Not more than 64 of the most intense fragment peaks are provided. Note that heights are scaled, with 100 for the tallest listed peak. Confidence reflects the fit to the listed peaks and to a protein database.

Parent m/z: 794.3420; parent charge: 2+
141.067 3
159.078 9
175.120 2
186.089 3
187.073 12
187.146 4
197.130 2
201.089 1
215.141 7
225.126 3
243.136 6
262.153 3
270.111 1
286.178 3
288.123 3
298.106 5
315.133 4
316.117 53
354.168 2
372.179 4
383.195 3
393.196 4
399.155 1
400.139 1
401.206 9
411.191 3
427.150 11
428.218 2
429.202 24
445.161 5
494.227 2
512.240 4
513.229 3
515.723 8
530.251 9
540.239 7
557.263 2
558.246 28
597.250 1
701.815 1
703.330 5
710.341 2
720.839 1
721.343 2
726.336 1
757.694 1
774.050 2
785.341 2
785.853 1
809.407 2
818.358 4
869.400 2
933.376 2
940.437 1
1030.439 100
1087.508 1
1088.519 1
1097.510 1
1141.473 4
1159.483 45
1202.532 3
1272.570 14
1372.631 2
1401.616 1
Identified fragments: y8 = 1030.44, b3 = 316.12, y9 = 1159.48, b5 = 558.25, b4 = 429.20, y10 = 1272.57, b2 = 187.07, a4 = 401.21, a5 = 530.25, a2 = 159.08, y8^2 = 515.72, b5-H2O = 540.24, internal EI-CO = 215.14, internal EI = 243.14, y5 = 703.33, b3-H2O = 298.11, internal EIE = 372.18, y9-H2O = 1141.47, y3 = 393.20, y6 = 818.36, a3 = 288.12, y2 = 262.15, b4-H2O = 411.19, internal EI-H2O = 225.13, internal EIE-H2O = 354.17, y1 = 175.12, precursor-H2O^2 = 785.34, y11 = 1401.62, internal AE = 201.09
Top hit: N(+0.98)AEIEPDDYFMSR 0.99
Modifications: deamidation on N1
Explained intensity: 82%
Protein: Nuclease EXOG, mitochondrial (EXOG, Q9Y2C4)
Protein positions: 334-346
Taxon: Homo sapiens
Observed mass: 1586.669 Da
Residues the ladder does not order: N1-A2, P6-D7, Y9-F10

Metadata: The origin of the sample is Homo sapiens. The digest was prepared with trypsin. Fragmentation | HCD.